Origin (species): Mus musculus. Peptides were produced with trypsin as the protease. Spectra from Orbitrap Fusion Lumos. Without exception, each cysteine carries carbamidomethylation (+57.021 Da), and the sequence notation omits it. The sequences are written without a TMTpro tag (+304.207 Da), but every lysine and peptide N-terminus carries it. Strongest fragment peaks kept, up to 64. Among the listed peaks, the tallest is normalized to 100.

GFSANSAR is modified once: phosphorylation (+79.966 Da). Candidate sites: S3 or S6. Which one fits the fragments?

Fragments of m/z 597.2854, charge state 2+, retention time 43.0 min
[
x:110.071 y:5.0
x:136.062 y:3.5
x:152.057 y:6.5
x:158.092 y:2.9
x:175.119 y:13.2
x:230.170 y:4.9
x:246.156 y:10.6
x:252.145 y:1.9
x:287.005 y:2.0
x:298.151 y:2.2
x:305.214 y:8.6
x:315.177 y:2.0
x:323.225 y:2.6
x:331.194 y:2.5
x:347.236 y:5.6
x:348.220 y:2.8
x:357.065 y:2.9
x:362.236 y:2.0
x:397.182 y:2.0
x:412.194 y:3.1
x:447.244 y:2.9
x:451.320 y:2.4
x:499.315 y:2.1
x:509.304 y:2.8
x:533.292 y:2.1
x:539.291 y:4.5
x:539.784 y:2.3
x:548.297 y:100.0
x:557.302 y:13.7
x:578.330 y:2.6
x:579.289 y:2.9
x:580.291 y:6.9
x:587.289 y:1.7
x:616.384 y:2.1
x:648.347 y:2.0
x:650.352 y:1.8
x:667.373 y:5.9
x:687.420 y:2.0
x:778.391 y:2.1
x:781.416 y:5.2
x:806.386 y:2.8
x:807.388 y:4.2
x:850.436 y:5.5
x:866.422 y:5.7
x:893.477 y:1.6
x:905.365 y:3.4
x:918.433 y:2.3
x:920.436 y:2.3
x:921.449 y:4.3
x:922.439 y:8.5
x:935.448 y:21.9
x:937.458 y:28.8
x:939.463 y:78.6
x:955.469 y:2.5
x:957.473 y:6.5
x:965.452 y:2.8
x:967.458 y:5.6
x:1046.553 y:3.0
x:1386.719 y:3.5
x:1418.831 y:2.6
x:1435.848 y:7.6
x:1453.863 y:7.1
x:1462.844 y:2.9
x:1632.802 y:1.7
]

With the modification at S6, the peptide reads GFSANS(ph)AR. Compatible with b(4) at 667.373 and b(5) at 781.416: S6. Not compatible: S3.

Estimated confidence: secure, 98%
Fragment ions:
m/z 158.092: y(1)-NH3
m/z 175.119: y(1)
m/z 246.156: y(2)
m/z 305.214: cleaved tag
m/z 315.177: y(3)-H3PO4
m/z 362.236: b(1)
m/z 509.304: b(2)
m/z 548.297: prec-H3PO4 2+
m/z 578.330: b(3)-H2O
m/z 587.289: y(6)-H3PO4
m/z 667.373: b(4)
m/z 781.416: b(5)
m/z 850.436: b(6)-H3PO4